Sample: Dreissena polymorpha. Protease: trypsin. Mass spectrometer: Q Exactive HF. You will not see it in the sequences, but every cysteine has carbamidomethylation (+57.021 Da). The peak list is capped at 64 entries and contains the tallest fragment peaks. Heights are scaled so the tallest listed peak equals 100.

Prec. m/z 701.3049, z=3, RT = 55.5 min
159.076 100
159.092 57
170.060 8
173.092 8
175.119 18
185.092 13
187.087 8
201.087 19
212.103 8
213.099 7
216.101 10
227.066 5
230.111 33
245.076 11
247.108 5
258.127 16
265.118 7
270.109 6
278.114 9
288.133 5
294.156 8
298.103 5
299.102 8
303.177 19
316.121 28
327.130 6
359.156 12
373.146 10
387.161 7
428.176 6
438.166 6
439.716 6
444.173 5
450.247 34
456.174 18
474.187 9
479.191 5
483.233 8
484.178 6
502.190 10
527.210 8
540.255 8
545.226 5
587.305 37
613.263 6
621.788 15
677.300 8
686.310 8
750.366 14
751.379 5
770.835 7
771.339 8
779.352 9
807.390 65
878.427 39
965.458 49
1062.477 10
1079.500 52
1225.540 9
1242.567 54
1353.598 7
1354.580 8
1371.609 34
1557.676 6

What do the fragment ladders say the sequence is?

The neutral mass of the precursor (m/z 701.3049, 3+) is 2100.893 Da.

The y-ion series, read from the C-terminus, with a start of 19.018 (water plus a proton):
y1 175.119: +156.101 = R
y2 303.177: +128.058 = Q
y3 450.247: +147.070 = F
y4 587.305: +137.058 = H
y5 750.366: +163.061 = Y
y6 807.390: +57.024 = G
y7 878.427: +71.037 = A
y8 965.458: +87.031 = S
y9 1079.500: +114.042 = N
y10 1242.567: +163.067 = Y
y11 1371.609: +129.042 = E
y12 1557.676: +186.067 = W
Final y -> MH+: 544.22 = residues not identified by this step

b ions read from the N-terminal end; the starting point is a proton (1.007):
b2 159.076: +158.069 = a gap that may be A + S, or G + T (this step gives no order)
b3 230.111: +71.035 = A
b4 359.156: +129.045 = E
b5 474.187: +115.031 = D

b 474.187 plus y 1557.676 differs from the neutral mass plus two protons by 71.04 = A

That gives (158.069 Da)AEDAWEYNSAGYHFQR; these steps do not settle the rest.

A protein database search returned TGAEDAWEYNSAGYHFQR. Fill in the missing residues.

TG accounts for the 158.069 gap (calc. 158.069).
The whole peptide comes to 2100.893 Da, against 2100.893 measured.

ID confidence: very strong
Peak identities:
mz,ion
159.076,b2
159.092,imm W
173.092,int(AE-28)
175.119,y1
201.087,int(AE)
212.103,b3-18
227.066,int(ED-18)
230.111,b3
245.076,int(ED)
278.114,int(YN)
294.156,y4^2+
303.177,y2
359.156,b4
439.716,y7^2+
450.247,y3
456.174,b5-18
474.187,b5
479.191,int(WEY)
483.233,y8^2+
502.190,int(EDAW)
527.210,b6-18
540.255,y9^2+
587.305,y4
621.788,y10^2+
677.300,y11-18^2+
686.310,y11^2+
750.366,y5
770.835,y12-17^2+
771.339,y12-17^2+ 13C
779.352,y12^2+
807.390,y6
878.427,y7
965.458,y8
1062.477,y9-17
1079.500,y9
1225.540,y10-17
1242.567,y10
1353.598,y11-18
1354.580,y11-17
1371.609,y11
1557.676,y12